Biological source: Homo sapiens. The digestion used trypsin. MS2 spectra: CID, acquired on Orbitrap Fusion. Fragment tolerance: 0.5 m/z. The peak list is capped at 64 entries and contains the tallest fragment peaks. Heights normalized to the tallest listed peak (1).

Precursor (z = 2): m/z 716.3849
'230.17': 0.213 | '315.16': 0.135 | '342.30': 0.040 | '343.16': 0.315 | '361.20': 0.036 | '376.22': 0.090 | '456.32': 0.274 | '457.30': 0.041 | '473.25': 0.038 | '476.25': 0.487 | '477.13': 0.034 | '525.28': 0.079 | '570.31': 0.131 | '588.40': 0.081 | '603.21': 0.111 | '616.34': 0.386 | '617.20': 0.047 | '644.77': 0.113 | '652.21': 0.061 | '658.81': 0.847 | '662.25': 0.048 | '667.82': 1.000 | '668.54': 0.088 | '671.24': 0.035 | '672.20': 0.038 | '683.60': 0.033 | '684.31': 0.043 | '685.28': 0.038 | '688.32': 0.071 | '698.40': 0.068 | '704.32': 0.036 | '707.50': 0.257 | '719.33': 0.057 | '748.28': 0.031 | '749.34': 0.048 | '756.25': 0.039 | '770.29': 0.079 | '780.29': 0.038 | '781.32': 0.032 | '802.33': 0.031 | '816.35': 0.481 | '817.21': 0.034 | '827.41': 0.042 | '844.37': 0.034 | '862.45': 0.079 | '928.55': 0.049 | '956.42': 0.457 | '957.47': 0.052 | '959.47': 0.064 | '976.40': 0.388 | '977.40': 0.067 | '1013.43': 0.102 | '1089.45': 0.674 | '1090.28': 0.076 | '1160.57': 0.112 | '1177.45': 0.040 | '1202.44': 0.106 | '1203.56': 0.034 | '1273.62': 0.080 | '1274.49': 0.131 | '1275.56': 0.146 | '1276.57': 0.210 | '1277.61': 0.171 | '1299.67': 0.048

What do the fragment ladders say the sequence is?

Since the precursor at m/z 716.3849 has charge 2+, its neutral mass is 1430.755 Da.

The y series is read from the C-terminus and starts from water plus a proton (19.018):
y? 476.25: +457.23 = a gap (residues unknown)
y? 662.25: +186.00 = a gap that may be W, or A + D, or E + G, or S + V (this step gives no order)
y? 719.33: +57.08 = G
y? 816.35: +97.02 = P
y? 976.40: +160.05 = C(+57.02)
y? 1089.45: +113.05 = L/I
From the last y ion up to MH+: 342.31 = L/I with the terminal +229.16

b series, N-terminal residue first, counted from a proton (1.007):
b1 343.16: +342.15 = L/I with the terminal +229.16
b2 456.32: +113.16 = L/I
b3 616.34: +160.02 = C(+57.02)
b5 770.29: +153.95 = a gap that may be G + P (this step gives no order)
b6 827.41: +57.12 = G
b7 956.42: +129.01 = E
b8 1013.43: +57.01 = G
b9 1160.57: +147.14 = F
Beyond the last b ion, up to the whole peptide (MH+, less water): 253.18 = a gap that may be P + R (this step gives no order)

Partial sequence: (+229.16)-LLC(+57.02)PGGEGF[253.18 Da]. Mass does not tell L from I, so L stands for either.

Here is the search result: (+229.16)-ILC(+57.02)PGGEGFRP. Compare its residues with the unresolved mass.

253.18: RP, 253.154 by calculation
Total: 1430.754 Da calculated, 1430.755 Da from the precursor.

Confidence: confident
Ions assigned: 658.81: b10^2 | 1089.45: y10 | 476.25: y4 | 816.35: y8 | 956.42: b7 | 976.40: y9 | 616.34: b3 | 343.16: b1 | 456.32: b2 | 707.50: p-H2O^2 | 315.16: a1 | 1160.57: b9 | 1013.43: b8 | 588.40: a3 | 770.29: b5 | 1090.28: y10 isotope | 977.40: y9 isotope | 719.33: y7 | 957.47: b7 isotope | 928.55: a7 | 1299.67: b10-NH3 | 662.25: y6 | 617.20: b3 isotope | 827.41: b6 | 457.30: b2 isotope | 817.21: y8 isotope | 477.13: y4 isotope